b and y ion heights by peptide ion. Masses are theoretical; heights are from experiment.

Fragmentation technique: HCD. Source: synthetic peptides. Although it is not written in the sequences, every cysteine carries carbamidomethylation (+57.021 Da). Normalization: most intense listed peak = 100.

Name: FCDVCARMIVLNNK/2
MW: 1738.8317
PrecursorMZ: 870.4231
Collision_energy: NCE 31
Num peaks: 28
147.113 33 y1
261.156 93 y2
308.106 41 b2
375.199 95 y3
423.133 65 b3
488.283 81 y4
520.709 11 b8 2+
522.202 10 b4
577.251 18 b9 2+
587.351 38 y5
626.785 21 b10 2+
659.360 49 y11 2+
700.435 8 y6
716.874 13 y12 2+
796.889 16 y13 2+
797.370 20 b13 2+
909.371 19 b7
987.577 6 y8
1040.411 22 b8
1058.614 19 y9
1153.495 71 b9
1218.645 28 y10
1252.563 100 b10
1317.713 9 y11
1365.648 85 b11
1432.740 24 y12
1479.691 52 b12
1593.733 19 b13

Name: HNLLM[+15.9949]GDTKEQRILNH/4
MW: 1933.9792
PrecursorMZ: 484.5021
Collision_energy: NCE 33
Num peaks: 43
156.077 100 y1
239.642 8 b4 2+
252.109 57 b2
270.120 18 y2
313.160 9 b5 2+
326.698 1 y5 2+
341.671 1 b6 2+
346.533 4 y8 3+
365.193 89 b3
380.216 41 y9 3+
383.204 6 y3
390.727 21 y6 2+
399.184 1 b7 2+
418.558 3 y10 3+
437.565 6 y11 3+
455.249 21 y7 2+
478.277 70 b4
480.574 5 b12 3+
486.577 5 y12 3+
496.288 4 y4
518.268 2 b13 3+
519.296 16 y8 2+
524.272 3 y13 3+
555.963 2 b14 3+
561.966 3 y14 3+
569.820 24 y9 2+
593.977 5 b15 3+
599.981 2 y15 3+
625.313 2 b5
627.333 10 y10 2+
652.389 1 y5
655.844 24 y11 2+
682.334 1 b6
720.357 2 b12 2+
729.362 8 y12 2+
776.899 1 b13 2+
780.448 4 y6
785.904 3 y13 2+
797.361 6 b7
909.490 7 y7
1037.585 1 y8
1138.633 2 y9
1310.681 1 y11

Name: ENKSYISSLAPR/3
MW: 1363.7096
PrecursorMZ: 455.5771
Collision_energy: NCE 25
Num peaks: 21
136.589 1 y2 2+
172.108 1 y3 2+
175.119 6 y1
228.650 5 y4 2+
244.093 1 b2
272.166 26 y5 2+
272.172 26 y2
315.682 8 y6 2+
343.209 64 y3
368.187 1 b6 2+
456.293 45 y4
459.220 2 b4
543.325 62 y5
561.319 3 y10 2+
618.341 3 y11 2+
622.283 23 b5
630.357 100 y6
735.367 8 b6
743.441 3 y7
822.399 3 b7
909.431 5 b8

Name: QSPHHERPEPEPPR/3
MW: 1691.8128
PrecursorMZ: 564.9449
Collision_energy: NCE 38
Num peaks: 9
175.119 36 y1
369.224 65 y3
489.262 9 y8 2+
553.783 36 y9 2+
595.320 52 y5
622.313 100 y10 2+
690.842 41 y11 2+
739.368 85 y12 2+
821.415 25 y7

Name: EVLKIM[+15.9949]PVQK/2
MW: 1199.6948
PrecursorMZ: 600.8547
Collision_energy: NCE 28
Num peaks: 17
147.113 100 y1
229.118 52 b2
275.171 14 y2
342.202 14 b3
414.238 10 b7 2+
430.257 23 y7 2+
470.297 5 b4
471.293 37 y4
486.799 55 y8 2+
527.802 6 b9 2+
583.381 8 b5
618.328 29 y5
730.417 13 b6
731.412 66 y6
859.507 48 y7
926.538 13 b8
972.591 29 y8

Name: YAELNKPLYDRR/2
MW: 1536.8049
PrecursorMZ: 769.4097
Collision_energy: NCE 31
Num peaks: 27
175.119 56 y1
235.108 27 b2
331.220 100 y2
364.150 40 b3
410.227 3 y6 2+
446.247 3 y3
474.275 12 y7 2+
477.234 10 b4
531.296 10 y8 2+
587.838 51 y9 2+
591.277 11 b5
609.310 2 y4
652.359 14 y10 2+
682.354 2 b11 2+
687.878 10 y11 2+
719.372 9 b6
722.394 2 y5
816.425 2 b7
819.447 28 y6
929.509 6 b8
947.542 5 y7
1061.585 6 y8
1092.572 2 b9
1174.669 2 y9
1207.599 38 b10
1303.712 1 y10
1363.700 17 b11

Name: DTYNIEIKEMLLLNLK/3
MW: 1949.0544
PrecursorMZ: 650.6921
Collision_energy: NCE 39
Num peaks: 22
147.113 100 y1
217.082 77 b2
244.166 13 y4 2+
260.197 77 y2
374.240 95 y3
380.145 12 b3
487.324 98 y4
494.188 18 b4
551.339 28 y9 2+
600.408 87 y5
607.272 14 b5
672.402 6 y11 2+
713.492 60 y6
785.965 7 y13 2+
844.532 67 y7
867.497 9 y14 2+
902.482 13 b15 2+
973.575 76 y8
1101.670 52 y9
1106.536 16 b9
1214.754 20 y10
1343.797 17 y11

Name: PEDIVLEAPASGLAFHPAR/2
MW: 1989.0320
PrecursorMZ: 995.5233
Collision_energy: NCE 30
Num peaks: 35
175.119 4 y1
227.103 10 b2
246.156 1 y2
342.130 60 b3
343.209 20 y3
455.214 53 b4
480.268 8 y4
554.282 37 b5
562.304 2 y11 2+
597.823 1 y12 2+
627.336 3 y5
662.344 1 y13 2+
667.366 11 b6
698.373 4 y6
718.886 1 y14 2+
768.420 4 y15 2+
796.409 10 b7
811.457 1 y7
824.962 1 y16 2+
867.446 10 b8
868.479 7 y8
882.476 1 y17 2+
955.511 5 y9
964.499 1 b9
1026.548 4 y10
1035.536 1 b10
1123.601 100 y11
1194.638 47 y12
1292.673 1 b13
1323.680 40 y13
1436.765 39 y14
1535.833 15 y15
1647.838 3 b16
1648.917 2 y16
1763.944 1 y17

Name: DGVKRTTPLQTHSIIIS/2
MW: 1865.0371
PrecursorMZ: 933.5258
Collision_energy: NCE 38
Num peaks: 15
110.071 90 imm H
484.780 4 b9 2+
548.809 13 b10 2+
556.320 4 b5
599.333 15 b11 2+
657.368 6 b6
667.862 48 b12 2+
669.393 3 y6
711.378 100 b13 2+
758.416 16 b7
767.920 26 b14 2+
824.462 10 b15 2+
968.552 15 b9
1096.611 31 b10
1197.659 22 b11

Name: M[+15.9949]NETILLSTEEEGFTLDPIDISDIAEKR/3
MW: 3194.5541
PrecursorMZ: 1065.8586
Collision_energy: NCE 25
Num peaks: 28
175.119 29 y1
262.086 64 b2
303.214 18 y2
391.128 61 b3
432.257 8 y3
492.176 39 b4
503.294 18 y4
605.260 18 b5
616.378 26 y5
628.846 67 y11 2+
686.359 24 y12 2+
718.344 30 b6
731.405 11 y6
818.437 33 y7
831.428 24 b7
895.470 11 y16 2+
931.521 33 y8
1024.513 14 y18 2+
1046.548 18 y9
1139.558 19 y20 2+
1183.074 50 y21 2+
1239.616 38 y22 2+
1256.684 100 y11
1277.593 9 b11
1296.158 23 y23 2+
1371.711 33 y12
1403.224 10 y25 2+
1585.843 11 y14

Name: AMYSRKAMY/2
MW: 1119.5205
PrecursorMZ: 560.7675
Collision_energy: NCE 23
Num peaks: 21
182.081 16 y1
203.085 42 b2
313.122 32 y2
366.148 6 b3
369.192 10 b6 2+
378.197 2 y6 2+
384.159 6 y3
404.710 15 b7 2+
453.180 1 b4
459.729 75 y7 2+
470.231 100 b8 2+
512.254 6 y4
525.249 40 y8 2+
609.281 6 b5
668.355 4 y5
737.376 45 b6
755.387 23 y6
808.413 28 b7
918.450 53 y7
939.454 8 b8
1049.491 2 y8

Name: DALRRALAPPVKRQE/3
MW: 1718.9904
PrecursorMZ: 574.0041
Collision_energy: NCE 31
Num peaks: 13
148.060 59 y1
187.071 9 b2
306.682 14 b5 2+
398.743 18 b7 2+
427.248 100 y7 2+
434.262 62 b8 2+
462.767 15 y8 2+
482.788 23 b9 2+
531.314 84 b10 2+
560.315 29 y4
580.849 11 b11 2+
756.436 37 y6
853.489 52 y7

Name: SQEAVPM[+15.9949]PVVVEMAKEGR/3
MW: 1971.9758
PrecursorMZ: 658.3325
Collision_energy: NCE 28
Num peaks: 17
175.119 3 y1
216.098 24 b2
232.140 2 y2
345.140 11 b3
416.178 18 b4
515.246 7 b5
607.832 14 y11 2+
681.349 5 y12 2+
691.356 2 y6
729.876 100 y13 2+
779.410 16 y14 2+
814.929 5 y15 2+
820.398 2 y7
879.450 9 y16 2+
919.467 7 y8
1018.535 3 y9
1214.656 21 y11